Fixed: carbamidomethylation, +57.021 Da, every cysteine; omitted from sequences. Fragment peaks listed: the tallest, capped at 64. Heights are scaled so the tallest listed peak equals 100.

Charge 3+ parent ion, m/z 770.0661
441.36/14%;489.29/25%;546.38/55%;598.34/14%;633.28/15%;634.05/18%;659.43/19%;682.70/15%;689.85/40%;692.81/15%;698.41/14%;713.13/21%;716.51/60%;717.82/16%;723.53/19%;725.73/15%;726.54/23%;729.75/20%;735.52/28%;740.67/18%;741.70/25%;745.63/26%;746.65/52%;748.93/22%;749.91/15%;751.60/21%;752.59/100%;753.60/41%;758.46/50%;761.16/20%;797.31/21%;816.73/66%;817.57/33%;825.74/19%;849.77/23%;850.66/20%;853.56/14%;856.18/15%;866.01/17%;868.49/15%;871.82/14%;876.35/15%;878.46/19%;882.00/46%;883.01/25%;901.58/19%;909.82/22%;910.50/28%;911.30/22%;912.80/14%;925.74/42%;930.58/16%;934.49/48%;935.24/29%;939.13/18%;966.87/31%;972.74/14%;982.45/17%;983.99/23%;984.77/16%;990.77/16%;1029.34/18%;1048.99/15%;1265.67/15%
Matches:
1. AAANIGLEPEEVAIITGIGCSGR(+10.01) (high)
Monoisotopic mass: 2307.1768 Da | Intensity explained: 36% | From protein: Pyruvate ferredoxin oxidoreductase, beta subunit (porB, A0A0H3KCH0) | Organism: Staphylococcus aureus
Annotation: 489.29 -> y_4; 546.38 -> y_5; 659.43 -> y_6; 716.51 -> y_7; 817.57 -> y_8; 930.58 -> y_9; 849.77 -> y_16^2; 934.49 -> y_18^2; 441.36 -> b_5; 689.85 -> b_14^2; 746.65 -> b_15^2; 797.31 -> b_16^2; 825.74 -> b_17^2; 882.00 -> b_18^2; 990.77 -> b_20^2; 723.53 -> b_8-NH3; 816.73 -> b_17-H2O^2; 901.58 -> b_19-H2O^2

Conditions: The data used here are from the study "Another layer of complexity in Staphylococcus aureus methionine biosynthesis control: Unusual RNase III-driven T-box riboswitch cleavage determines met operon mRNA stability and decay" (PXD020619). Sample origin: Staphylococcus aureus subsp. aureus str. Newman. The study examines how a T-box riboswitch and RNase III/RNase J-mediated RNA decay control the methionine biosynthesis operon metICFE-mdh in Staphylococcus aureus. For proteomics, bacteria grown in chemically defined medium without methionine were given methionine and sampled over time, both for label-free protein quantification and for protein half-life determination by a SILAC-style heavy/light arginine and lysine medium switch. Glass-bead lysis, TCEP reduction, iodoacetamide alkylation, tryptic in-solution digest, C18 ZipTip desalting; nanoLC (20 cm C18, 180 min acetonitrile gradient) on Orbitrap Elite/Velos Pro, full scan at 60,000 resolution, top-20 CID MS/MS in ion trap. The protease used was trypsin. MS/MS fragmentation: CID. MS2 resolution: low (0.5 m/z tolerance).